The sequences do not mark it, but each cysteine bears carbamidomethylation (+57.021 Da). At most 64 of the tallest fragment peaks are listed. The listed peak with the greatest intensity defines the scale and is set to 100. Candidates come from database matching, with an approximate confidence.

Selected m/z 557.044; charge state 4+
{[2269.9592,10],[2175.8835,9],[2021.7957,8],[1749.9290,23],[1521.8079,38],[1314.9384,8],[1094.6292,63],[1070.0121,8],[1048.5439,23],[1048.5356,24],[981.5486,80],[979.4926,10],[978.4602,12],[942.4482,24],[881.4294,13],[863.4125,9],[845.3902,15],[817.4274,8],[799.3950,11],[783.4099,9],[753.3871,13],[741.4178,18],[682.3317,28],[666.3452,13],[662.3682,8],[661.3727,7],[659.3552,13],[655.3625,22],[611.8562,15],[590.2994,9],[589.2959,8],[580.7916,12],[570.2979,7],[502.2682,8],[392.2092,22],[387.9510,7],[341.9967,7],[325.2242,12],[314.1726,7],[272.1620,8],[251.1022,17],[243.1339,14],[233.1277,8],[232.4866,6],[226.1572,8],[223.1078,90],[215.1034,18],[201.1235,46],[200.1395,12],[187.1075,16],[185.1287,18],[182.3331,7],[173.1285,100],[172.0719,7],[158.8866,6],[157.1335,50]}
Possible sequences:
1. SYPKVEPDSQIVVPERPER - probable
Modifications: none
Formula: C98H157N27O32
Share of listed intensity explained: 38%
Cleavages seen: 8 of 18
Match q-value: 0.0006
Organism: Flavobacterium johnsoniae
Residues whose order the peaks leave open: S1-Y2, P3-K4, V5-E6, P7-D8, P14-R19
Peaks accounted for: {"a2": 223.1078, "b2": 251.1022, "internal PKV": 325.2242, "y6(2+)": 392.2092, "y10(2+)": 611.8562, "y11(2+)": 655.3625, "internal PKVEPD": 666.3452, "y6": 783.4099, "y14-NH3(2+)": 817.4274, "y8": 981.5486, "y9": 1094.6292, "y13": 1521.8079, "y15": 1749.9290}

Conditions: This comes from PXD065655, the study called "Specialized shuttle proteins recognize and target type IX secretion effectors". Species of origin: Flavobacterium johnsoniae. Protease: trypsin. Spectra were acquired on Q Exactive Plus. Fragments with a clear isotope pattern were recalculated as singly charged ions.